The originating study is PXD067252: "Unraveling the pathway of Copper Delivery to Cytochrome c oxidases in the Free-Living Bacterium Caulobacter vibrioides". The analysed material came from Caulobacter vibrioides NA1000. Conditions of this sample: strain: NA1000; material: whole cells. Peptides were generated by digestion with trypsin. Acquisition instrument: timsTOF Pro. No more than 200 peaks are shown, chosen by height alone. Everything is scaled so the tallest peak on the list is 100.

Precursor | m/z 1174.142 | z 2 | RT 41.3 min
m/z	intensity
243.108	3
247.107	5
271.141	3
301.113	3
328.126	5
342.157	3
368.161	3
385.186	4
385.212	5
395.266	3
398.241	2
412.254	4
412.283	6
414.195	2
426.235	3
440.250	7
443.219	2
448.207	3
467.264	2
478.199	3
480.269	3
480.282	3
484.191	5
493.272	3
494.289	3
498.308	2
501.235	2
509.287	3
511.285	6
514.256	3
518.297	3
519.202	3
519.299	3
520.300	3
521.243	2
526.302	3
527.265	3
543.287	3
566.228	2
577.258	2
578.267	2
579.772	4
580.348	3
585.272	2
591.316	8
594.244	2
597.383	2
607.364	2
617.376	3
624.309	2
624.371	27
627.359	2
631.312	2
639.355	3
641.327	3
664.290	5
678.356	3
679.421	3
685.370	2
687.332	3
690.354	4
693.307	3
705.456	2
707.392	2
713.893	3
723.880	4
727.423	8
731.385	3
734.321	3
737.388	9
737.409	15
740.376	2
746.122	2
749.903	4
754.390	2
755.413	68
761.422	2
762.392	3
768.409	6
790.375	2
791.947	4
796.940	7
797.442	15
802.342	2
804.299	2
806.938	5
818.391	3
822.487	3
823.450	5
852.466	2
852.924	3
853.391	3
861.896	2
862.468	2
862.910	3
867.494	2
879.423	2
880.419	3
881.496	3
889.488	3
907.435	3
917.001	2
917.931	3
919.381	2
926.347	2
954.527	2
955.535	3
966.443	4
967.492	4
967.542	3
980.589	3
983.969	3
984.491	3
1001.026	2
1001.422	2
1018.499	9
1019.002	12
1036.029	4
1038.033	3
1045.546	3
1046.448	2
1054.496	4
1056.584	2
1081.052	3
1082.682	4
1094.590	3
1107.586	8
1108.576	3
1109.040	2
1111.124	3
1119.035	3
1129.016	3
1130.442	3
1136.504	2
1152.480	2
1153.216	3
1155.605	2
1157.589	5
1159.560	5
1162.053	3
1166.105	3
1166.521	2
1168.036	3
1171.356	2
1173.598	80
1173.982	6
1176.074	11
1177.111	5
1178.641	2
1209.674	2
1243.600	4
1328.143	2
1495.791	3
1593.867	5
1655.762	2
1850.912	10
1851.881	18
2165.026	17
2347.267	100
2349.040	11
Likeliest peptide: GATPIALMPPGTAPTPIGSVNAVSK
Confidence: highly likely, 90%
Modified residues: none; Monoisotopic mass: 2346.2617 Da; Explained intensity: 31%; Bonds covered: 9 of 24; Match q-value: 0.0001; Protein: Aminotransferase domain protein (CCNA_02496, A0A0H3CAN4); Protein positions: 80-104; Protein's organism: Caulobacter vibrioides; Order taken from the database: G1-I5, P10-T12, P14-I17, G18-V20, N21-K25
Ion assignments:
  395.266 int. PIAL
  412.254 a5
  440.250 b5
  493.272 b6-H2O
  511.285 b6
  518.297 y5
  526.302 int. PIALM
  624.371 b7
  737.409 b8-H2O
  755.413 b8
  761.422 y8
  796.940 y17²⁺
  852.466 b9
  862.468 y18²⁺
  954.527 y20²⁺
  1107.586 b12
  1178.641 b13
  1495.791 y16
  2347.267 p